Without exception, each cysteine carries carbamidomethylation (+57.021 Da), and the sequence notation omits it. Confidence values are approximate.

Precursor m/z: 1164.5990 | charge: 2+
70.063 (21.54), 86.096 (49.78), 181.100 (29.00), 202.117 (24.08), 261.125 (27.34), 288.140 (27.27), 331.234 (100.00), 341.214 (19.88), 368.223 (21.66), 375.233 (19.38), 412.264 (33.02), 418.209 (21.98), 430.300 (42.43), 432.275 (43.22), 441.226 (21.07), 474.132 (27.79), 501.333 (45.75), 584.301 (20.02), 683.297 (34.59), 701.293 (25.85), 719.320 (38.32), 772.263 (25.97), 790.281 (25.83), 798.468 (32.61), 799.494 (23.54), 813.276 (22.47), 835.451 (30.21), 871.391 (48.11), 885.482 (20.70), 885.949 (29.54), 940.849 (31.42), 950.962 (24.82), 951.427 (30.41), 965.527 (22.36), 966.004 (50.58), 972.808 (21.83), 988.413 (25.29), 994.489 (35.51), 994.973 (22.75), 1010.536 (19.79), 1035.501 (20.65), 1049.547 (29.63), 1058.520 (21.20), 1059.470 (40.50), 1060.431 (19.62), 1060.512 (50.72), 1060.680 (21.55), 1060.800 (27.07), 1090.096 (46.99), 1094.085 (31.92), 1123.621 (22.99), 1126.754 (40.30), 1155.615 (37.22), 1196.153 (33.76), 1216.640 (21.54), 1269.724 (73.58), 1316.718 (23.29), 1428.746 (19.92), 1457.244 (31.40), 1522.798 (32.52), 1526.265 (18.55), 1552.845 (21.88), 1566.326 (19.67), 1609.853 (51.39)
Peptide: VLGASMCGPDAPEIMQGIAVALK
Assignment confidence: high, 99%
Modifications: only the fixed ones
Molecular formula: C100H170N26O31S3
Monoisotopic mass: 2327.1687 Da
Mass error: +6.3 ppm
Backbone bonds with an ion: 11 of 22
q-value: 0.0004
Measured neutral mass: 2327.183 Da
Annotation:
70.06,imm(P)
86.10,imm(L/I)
331.23,y3
341.21,b4
430.30,y4
501.33,y5
719.32,b7
799.49,y8
950.96,y18²⁺
988.41,b10
994.49,y19²⁺
1058.52,y21²⁺
1059.47,b11
1269.72,y12
1552.85,y15
1609.85,y16

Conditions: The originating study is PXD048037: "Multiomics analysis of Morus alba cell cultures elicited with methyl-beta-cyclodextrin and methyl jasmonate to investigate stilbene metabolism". The origin of the sample is Morus alba. The digestion used trypsin. Which instrument and fragmentation? 6550 iFunnel Q-TOF LC/MS and CID.